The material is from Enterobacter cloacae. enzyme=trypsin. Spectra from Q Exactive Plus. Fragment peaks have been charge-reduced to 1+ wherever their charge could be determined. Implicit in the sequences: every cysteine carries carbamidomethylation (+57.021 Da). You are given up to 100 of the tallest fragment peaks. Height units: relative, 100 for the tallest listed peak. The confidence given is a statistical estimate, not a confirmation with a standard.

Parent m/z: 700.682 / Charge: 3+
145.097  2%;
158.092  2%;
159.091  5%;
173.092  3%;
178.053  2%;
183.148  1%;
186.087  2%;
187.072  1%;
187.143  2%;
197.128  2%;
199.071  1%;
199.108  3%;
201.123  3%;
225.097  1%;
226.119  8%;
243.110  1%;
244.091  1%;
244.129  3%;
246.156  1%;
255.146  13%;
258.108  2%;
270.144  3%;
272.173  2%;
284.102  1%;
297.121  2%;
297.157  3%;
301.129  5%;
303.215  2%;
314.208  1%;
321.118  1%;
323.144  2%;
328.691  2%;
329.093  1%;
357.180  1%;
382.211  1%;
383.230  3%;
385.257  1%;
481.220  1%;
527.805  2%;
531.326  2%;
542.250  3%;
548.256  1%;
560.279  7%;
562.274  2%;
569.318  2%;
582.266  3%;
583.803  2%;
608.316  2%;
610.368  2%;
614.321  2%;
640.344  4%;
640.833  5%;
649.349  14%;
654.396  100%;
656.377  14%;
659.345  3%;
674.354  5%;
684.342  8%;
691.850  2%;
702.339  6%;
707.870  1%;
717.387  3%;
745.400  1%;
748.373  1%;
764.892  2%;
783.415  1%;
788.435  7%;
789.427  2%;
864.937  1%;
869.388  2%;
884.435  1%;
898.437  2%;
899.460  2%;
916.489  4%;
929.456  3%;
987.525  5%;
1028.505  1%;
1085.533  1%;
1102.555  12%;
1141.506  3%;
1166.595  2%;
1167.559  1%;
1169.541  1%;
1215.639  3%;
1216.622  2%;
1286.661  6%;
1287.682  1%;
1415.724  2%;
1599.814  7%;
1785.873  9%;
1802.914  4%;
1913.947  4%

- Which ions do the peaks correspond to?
  1102.555 y10
1785.873 y18
226.119 b3-H2O
1599.814 y16
788.435 y7
1286.661 y12
987.525 y9
916.489 y8
1215.639 y11
297.157 b4-H2O
244.129 b3
717.387 y6
258.108 int. AGE
899.460 y8-NH3
303.215 y2
531.326 y4
764.892 y15++
608.316 y11++
158.092 y1-NH3
707.870 y14++
1085.533 y10-NH3
884.435 y18-H2O++
243.110 int. ANG
864.937 y17++
357.180 int. AADV

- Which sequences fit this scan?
  AATAGEANGAALDAQAADVEKR (confidence 0.99)

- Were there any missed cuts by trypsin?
  The chain stayed uncut after K21, which makes 1.

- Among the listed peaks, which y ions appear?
  y2, y4, y6, y7, y8, y9, y10, y11, y12, y14, y15, y16, y17 and y18.

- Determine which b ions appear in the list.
  b3.